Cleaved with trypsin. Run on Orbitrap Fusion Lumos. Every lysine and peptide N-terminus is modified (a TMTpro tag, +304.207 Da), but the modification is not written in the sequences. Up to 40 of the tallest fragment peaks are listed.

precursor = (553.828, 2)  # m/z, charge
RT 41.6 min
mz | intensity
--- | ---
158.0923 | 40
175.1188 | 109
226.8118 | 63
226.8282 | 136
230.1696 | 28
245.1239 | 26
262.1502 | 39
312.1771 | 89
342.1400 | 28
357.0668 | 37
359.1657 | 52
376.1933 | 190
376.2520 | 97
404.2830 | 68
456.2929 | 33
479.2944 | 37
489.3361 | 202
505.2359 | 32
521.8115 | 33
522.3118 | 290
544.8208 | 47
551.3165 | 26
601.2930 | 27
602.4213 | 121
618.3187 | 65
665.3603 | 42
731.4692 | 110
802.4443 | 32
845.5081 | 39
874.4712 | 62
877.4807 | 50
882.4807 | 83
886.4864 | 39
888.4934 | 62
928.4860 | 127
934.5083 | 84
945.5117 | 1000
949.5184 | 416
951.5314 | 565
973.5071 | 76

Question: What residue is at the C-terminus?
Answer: Arginine [R].

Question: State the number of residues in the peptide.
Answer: 7 residues.

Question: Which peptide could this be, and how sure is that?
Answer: AIIENSR
Posterior probability: 99%

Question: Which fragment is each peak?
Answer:
158.09	y(1)-NH3
175.12	y(1)
245.12	y(2)-NH3
262.15	y(2)
359.17	y(3)-NH3
376.19	y(3)
376.25	b(1)
489.34	b(2)
505.24	y(4)
544.82	precursor-H2O++
601.29	y(5)-NH3
602.42	b(3)
618.32	y(5)
731.47	b(4)
845.51	b(5)

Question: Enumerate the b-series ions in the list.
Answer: b1, b2, b3, b4 and b5.

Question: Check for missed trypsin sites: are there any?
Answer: It has none.